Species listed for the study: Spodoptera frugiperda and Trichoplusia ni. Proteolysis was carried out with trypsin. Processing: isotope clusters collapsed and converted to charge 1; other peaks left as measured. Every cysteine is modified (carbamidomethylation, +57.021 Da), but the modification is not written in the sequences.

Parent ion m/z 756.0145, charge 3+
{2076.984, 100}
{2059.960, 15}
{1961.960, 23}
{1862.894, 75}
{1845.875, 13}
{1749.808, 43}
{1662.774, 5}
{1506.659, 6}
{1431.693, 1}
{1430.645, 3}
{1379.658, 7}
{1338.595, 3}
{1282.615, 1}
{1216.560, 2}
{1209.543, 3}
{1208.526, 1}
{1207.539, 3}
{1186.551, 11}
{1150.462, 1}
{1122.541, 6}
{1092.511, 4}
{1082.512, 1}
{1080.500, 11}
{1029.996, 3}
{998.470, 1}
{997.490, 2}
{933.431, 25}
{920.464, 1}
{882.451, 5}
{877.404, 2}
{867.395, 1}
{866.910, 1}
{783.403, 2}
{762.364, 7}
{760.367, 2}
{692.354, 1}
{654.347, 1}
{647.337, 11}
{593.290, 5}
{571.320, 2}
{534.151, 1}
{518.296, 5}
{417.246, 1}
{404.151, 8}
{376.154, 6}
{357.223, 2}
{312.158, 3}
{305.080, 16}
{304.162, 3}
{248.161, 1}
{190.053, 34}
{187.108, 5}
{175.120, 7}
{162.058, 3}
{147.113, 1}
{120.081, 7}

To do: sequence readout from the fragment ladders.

The precursor at m/z 756.0145, charge 3+, has a neutral mass of 2265.022 Da.

The y series is read from the C-terminus and starts from water plus a proton (19.018):
y1 175.120: +156.102 = R
y2 304.162: +129.042 = E
y3 417.246: +113.084 = L/I
y4 518.296: +101.050 = T
y5 647.337: +129.041 = E
y6 762.364: +115.027 = D
y8 933.431: +171.067 = a gap consistent with G + N
y9 1080.500: +147.069 = F
y10 1209.543: +129.043 = E
y11 1338.595: +129.052 = E
y 1662.774: +324.179 = a gap, left open
y 1749.808: +87.034 = S
y 1862.894: +113.086 = L/I
y 1961.960: +99.066 = V
y 2076.984: +115.024 = D
Whole peptide (MH+) minus the last y ion: 189.04 = M(+15.99) with the terminal +42.01

Reading the b ions from the N-terminus, with a proton (1.007) as the start:
b1 190.053: +189.046 = M(+15.99) with the terminal +42.01
b2 305.080: +115.027 = D
b3 404.151: +99.071 = V
b 760.367: +356.216 = a gap, left open
b 1186.551: +426.184 = a gap, left open

From b 760.367, y 1662.774 and the neutral mass: 156.10 = R
From b 760.367, y 1338.595 and the neutral mass: 168.07 = a gap consistent with A + P

What the steps support is (ac)-M(ox)DVLSR<168.07>EEF<171.067>DETLER; they leave the rest open. Any L could be I.

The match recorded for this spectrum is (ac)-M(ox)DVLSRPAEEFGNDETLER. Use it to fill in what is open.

- PA: calculated 168.090, observed 168.07
- GN: calculated 171.064, observed 171.067
Whole peptide: calculated 2265.022 Da, measured 2265.022.

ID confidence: almost certain, 99%
What each peak is: {"imm. F": 120.081, "a1": 162.058, "y1": 175.120, "b1": 190.053, "y2": 304.162, "b2": 305.080, "internal LSR": 357.223, "a3": 376.154, "b3": 404.151, "y3": 417.246, "y4": 518.296, "y5": 647.337, "b6": 760.367, "y6": 762.364, "y8": 933.431, "y18-H2O++": 1029.996, "y9": 1080.500, "b10-CH4SO": 1122.541, "b10": 1186.551, "y10": 1209.543, "y11": 1338.595, "y13": 1506.659, "y14": 1662.774, "y15": 1749.808, "y16-NH3": 1845.875, "y16": 1862.894, "y17": 1961.960, "y18-NH3": 2059.960, "y18": 2076.984}